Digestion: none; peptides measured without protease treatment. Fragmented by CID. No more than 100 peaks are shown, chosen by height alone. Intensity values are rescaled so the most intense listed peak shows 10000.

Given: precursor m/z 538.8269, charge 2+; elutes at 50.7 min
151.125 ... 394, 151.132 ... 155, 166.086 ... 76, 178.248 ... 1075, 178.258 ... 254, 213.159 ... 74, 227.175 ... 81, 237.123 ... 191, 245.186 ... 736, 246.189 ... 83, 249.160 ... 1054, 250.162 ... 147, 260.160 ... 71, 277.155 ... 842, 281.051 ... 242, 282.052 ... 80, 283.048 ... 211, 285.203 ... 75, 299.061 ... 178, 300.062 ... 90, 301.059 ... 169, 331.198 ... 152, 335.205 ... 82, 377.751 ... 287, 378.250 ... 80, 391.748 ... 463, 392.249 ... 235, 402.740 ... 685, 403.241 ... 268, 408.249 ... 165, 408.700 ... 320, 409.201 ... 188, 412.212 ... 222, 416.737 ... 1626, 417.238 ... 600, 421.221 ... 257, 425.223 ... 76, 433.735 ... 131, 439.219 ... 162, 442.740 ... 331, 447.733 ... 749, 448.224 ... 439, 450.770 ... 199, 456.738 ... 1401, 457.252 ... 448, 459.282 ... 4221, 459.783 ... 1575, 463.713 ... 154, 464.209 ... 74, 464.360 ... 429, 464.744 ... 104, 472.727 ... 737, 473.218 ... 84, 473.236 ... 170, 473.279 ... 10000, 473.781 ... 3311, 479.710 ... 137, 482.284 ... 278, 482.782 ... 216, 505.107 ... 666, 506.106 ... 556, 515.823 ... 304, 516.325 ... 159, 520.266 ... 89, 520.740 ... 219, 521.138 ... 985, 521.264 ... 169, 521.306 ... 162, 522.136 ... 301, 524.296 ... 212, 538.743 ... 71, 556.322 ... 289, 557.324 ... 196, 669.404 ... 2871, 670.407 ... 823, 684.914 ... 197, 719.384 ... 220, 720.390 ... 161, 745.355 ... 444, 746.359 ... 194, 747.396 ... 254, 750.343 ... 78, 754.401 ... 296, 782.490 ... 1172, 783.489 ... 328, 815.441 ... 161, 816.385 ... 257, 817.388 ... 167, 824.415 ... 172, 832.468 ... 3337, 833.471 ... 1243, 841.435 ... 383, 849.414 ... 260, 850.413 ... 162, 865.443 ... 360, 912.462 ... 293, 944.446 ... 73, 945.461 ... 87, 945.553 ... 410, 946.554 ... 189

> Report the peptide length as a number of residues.
9 residues.

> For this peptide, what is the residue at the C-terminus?
It is leucine or isoleucine (L/I).

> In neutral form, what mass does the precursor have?
First m/z − 1.00728, then × 2: 1075.639 Da.

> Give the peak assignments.
internal VI: 213.16
y2-H2O+: 227.18
y2+: 245.19
y2+ M+1: 246.19
internal IY-CO: 249.16
internal IY-CO M+1: 250.16
internal IY: 277.16
b2+: 285.20
b6++: 335.21
y3+: 408.25
b7++: 416.74
b7++ M+1: 417.24
b4+: 457.25
b8++: 473.28
b8++ M+1: 473.78
b5+: 556.32
b5+ M+1: 557.32
b6+: 669.40
b6+ M+1: 670.41
b7-NH3+: 815.44
b7+: 832.47
b7+ M+1: 833.47
b8+: 945.55
b8+ M+1: 946.55

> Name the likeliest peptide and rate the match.
KRGDVIYIL
Reliability: 99%